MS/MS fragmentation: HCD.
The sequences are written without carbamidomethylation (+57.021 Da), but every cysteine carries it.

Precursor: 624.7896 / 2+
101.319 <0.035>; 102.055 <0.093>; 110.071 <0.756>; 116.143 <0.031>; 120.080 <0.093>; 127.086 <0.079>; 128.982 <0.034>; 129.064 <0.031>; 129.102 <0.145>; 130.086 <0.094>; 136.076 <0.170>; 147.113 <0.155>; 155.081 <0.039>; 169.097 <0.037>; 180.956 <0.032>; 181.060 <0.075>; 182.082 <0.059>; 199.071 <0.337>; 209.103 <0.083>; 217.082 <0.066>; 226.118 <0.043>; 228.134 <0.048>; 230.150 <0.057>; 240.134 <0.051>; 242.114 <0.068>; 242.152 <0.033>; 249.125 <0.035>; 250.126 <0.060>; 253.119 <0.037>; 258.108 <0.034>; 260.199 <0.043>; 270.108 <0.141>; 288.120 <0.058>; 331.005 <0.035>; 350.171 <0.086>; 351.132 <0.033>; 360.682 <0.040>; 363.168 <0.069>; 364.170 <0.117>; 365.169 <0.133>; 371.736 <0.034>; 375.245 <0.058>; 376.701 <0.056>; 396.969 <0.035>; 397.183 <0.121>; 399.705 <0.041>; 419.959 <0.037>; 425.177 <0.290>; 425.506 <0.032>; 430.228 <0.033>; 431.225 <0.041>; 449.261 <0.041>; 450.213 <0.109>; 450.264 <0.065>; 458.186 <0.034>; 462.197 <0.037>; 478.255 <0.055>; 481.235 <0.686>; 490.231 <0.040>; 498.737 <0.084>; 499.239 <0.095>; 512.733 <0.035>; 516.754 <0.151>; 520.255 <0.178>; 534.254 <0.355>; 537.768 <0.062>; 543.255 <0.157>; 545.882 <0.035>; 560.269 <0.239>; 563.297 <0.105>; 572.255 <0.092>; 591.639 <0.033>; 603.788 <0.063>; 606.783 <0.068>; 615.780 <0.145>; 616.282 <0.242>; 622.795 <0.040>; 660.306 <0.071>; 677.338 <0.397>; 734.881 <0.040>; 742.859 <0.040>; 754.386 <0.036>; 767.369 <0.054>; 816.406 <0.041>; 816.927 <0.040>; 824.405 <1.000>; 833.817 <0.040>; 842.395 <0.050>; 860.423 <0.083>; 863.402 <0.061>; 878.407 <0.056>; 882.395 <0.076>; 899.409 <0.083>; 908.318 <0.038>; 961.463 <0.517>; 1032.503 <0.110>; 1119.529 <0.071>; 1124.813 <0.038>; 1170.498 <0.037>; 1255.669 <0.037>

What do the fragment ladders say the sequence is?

Since the precursor at m/z 624.7896 has charge 2+, its neutral mass is 1247.565 Da.

y ladder (C-terminus first), start = water + proton (19.018):
y1 182.082: +163.064 = Y
y2 253.119: +71.037 = A
y3 350.171: +97.052 = P
y5 563.297: +213.126 = a gap (could be G + R, or N + V, in either order)
y6 677.338: +114.041 = N
y7 824.405: +147.067 = F
y8 961.463: +137.058 = H
y9 1032.503: +71.040 = A
y10 1119.529: +87.026 = S
Spacing between the final y ion and MH+: 129.04 = perhaps E

b ladder from the N-terminus, baseline proton = 1.007:
b2 217.082: +216.075 = a gap (could be D + T, or E + S, in either order)
b3 288.120: +71.038 = A
b4 425.177: +137.057 = H
b5 572.255: +147.078 = F
b7 842.395: +270.140 = a gap (could be N + R, in either order)
b8 899.409: +57.014 = G
Beyond the last b ion, up to the whole peptide (MH+, less water): 331.15 = a gap, left open

Across the two ladders, b 842.395 to the complement of y 563.297: 156.11 = R

Partial sequence: [129.04]SAHFNRGPAY.

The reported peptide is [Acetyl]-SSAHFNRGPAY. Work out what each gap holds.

129.04 = [Acetyl]-S (calculated 129.043)
Peptide mass: 1247.568 Da (calculated).

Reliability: secure
Fragment annotation:
102.055 → a1
110.071 → imm(H)
120.080 → imm(F)
127.086 → int(GP-CO)
136.076 → imm(Y)
155.081 → int(GP)
169.097 → int(PA)
182.082 → y1
199.071 → b2-H2O
209.103 → int(AH)
217.082 → b2
226.118 → int(GPA)
253.119 → y2
270.108 → b3-H2O
288.120 → b3
350.171 → y3
397.183 → a4
425.177 → b4
450.213 → b8++
481.235 → y8++
490.231 → b9-NH3++
498.737 → b9++
499.239 → b9++ isotope
516.754 → y9++
534.254 → b10++
560.269 → y10++
563.297 → y5
572.255 → b5
615.780 → parent-H2O++
616.282 → parent-NH3++
660.306 → y6-NH3
677.338 → y6
824.405 → y7
842.395 → b7
882.395 → b8-NH3
899.409 → b8
961.463 → y8
1032.503 → y9
1119.529 → y10